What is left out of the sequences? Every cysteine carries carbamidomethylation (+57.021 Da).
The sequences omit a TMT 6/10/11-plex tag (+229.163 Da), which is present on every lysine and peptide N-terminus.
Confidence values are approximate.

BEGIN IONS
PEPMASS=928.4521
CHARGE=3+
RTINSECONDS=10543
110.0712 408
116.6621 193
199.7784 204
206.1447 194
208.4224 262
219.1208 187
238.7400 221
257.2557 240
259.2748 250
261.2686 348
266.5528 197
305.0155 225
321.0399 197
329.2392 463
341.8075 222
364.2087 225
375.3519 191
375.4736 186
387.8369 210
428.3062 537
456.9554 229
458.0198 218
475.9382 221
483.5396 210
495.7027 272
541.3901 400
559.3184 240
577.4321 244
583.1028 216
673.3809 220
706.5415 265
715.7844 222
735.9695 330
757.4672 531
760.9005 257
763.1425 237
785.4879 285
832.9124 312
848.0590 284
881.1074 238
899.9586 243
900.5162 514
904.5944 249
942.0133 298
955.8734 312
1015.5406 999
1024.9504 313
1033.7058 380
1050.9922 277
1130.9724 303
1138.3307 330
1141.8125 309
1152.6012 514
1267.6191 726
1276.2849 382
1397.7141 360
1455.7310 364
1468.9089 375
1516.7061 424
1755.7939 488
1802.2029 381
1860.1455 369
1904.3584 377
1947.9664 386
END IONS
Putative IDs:
1. VVITDEGDDDDLDHDDLLAEAIR 90%
Modifications: only the fixed ones; Molecular formula: C114[13C]4H188N29[15N]O47; Error: -0.1 ppm; Explained intensity: 30%; Backbone bonds with an ion: 10 of 22; Measured neutral mass: 2782.334 Da; Order not shown by the fragments: T4-D5, E6-L12, A19-R23
Peak labels:
- 110.07: immonium H
- 329.24: b1
- 428.31: b2
- 541.39: b3
- 559.32: y5
- 757.47: b5
- 785.49: y7
- 900.52: y8
- 1015.54: y9
- 1152.60: y10
- 1267.62: y11
- 1516.71: b12

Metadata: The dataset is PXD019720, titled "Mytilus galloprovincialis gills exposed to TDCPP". Species of origin: Mytilus galloprovincialis. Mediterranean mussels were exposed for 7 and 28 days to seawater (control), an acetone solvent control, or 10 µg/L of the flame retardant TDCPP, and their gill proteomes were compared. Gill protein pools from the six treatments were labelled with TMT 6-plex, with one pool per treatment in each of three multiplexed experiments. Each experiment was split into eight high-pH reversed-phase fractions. Sample conditions: run type: fraction series; material: gills; mixed conditions: control, solvent control (acetone) and TDCPP 10 µg/L at 7 and 28 days; extract: high pH reversed-phase peptide fraction; fraction: fraction 1. Proteins were digested with trypsin. Run on LTQ Orbitrap Elite.